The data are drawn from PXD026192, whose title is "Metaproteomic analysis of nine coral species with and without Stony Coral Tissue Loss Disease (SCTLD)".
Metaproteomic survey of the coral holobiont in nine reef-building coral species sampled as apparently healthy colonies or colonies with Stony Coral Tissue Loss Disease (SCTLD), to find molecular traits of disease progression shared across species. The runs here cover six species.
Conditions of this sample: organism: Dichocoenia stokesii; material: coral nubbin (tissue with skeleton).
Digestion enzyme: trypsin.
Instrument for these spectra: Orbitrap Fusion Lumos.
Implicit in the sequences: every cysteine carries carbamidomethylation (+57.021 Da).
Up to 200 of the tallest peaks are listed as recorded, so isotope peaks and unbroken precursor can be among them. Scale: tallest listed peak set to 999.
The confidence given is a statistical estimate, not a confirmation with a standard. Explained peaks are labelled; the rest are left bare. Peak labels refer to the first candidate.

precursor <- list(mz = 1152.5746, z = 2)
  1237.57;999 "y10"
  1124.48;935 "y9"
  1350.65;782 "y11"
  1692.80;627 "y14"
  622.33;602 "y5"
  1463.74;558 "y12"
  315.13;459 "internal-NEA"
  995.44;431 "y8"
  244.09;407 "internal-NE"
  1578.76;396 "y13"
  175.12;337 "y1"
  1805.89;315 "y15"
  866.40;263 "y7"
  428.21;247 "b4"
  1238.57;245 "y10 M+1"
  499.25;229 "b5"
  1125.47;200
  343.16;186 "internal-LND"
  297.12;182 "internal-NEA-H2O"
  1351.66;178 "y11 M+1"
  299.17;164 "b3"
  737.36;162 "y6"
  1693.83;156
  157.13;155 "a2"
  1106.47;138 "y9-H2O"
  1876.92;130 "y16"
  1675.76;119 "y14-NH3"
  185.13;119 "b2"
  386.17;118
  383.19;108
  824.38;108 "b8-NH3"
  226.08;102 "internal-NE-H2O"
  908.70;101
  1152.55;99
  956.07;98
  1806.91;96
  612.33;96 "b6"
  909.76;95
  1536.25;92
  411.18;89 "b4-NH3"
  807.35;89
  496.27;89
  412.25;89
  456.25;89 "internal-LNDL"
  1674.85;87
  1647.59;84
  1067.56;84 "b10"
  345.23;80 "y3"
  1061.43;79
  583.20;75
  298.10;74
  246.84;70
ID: AINEALNDLLIEEEDYNGLR [99%]
Modifications: none | Formula: C99H158N26O37 | Calculated mass: 2303.1281 Da | Explained intensity: 84% | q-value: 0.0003 | Precursor neutral mass: 2303.135 Da | Order not fixed by the main ion series: A1-I2, Y16-N17, G18-L19